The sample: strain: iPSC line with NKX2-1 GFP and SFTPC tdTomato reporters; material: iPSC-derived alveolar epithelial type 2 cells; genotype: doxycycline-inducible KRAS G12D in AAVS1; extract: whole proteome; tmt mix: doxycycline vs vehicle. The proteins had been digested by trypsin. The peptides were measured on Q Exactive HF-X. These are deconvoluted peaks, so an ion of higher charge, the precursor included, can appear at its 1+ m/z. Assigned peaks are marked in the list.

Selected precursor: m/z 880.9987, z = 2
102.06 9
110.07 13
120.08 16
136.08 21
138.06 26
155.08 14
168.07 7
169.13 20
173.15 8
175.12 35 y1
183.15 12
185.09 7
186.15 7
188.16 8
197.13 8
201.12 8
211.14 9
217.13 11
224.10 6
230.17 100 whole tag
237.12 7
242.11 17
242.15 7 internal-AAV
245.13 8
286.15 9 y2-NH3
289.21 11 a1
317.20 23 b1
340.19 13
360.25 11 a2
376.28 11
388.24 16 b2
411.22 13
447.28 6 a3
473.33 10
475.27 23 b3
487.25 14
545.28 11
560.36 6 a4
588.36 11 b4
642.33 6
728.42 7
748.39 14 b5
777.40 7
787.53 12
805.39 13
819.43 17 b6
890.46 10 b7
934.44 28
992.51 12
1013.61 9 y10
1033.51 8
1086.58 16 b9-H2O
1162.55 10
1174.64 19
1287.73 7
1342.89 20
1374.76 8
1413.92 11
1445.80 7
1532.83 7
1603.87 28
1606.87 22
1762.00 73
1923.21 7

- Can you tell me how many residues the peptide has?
  The peptide has 15 residues.

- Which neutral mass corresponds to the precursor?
  1759.983 Da, the result of (m/z minus 1.00728) times 2.

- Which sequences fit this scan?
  {"(tmt)-SASLC(cam)AATLAAVLQR": "99%"}

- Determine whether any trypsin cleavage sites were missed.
  No missed sites.